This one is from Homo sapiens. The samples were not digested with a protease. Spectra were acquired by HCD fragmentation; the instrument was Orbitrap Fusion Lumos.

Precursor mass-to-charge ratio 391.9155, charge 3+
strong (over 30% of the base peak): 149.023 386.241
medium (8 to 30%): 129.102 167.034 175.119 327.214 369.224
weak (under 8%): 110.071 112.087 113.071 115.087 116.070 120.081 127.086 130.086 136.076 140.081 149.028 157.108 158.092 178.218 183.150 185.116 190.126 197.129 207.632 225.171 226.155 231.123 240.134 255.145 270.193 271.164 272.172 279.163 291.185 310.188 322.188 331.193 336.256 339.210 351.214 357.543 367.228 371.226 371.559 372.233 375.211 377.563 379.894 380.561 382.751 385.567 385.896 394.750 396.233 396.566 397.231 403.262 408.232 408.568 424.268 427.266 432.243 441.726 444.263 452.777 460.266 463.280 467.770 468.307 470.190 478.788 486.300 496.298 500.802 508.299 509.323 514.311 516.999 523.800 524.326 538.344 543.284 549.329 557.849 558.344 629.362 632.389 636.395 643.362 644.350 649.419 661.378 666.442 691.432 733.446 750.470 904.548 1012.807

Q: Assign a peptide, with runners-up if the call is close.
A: RLGPPKRPPR
Chance of being right: 99%

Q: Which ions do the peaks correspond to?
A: 386.241 (precursor-NH3(3+)) | 327.214 (b3) | 175.119 (y1) | 369.224 (y3) | 509.323 (y9(2+)) | 452.777 (y8(2+)) | 733.446 (y6-NH3) | 403.262 (b7(2+)) | 157.108 (y1-H2O) | 112.087 (Imm-R-NH3) | 636.395 (y5-NH3) | 394.750 (b7-NH3(2+)) | 508.299 (y4-NH3) | 310.188 (b3-NH3) | 424.268 (b4) | 500.802 (y9-NH3(2+)) | 127.086 (b2-NH3(2+)) | 351.214 (y3-H2O) | 649.419 (b6) | 444.263 (y8-NH3(2+)) | 158.092 (y1-NH3) | 270.193 (b2) | 255.145 (y2-NH3) | 185.116 (y3(2+)) | 367.228 (y6-NH3(2+)) | 750.470 (y6) | 904.548 (y8) | 632.389 (b6-NH3) | 272.172 (y2)

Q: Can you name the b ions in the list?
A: b2, b3, b4, b6 and b7.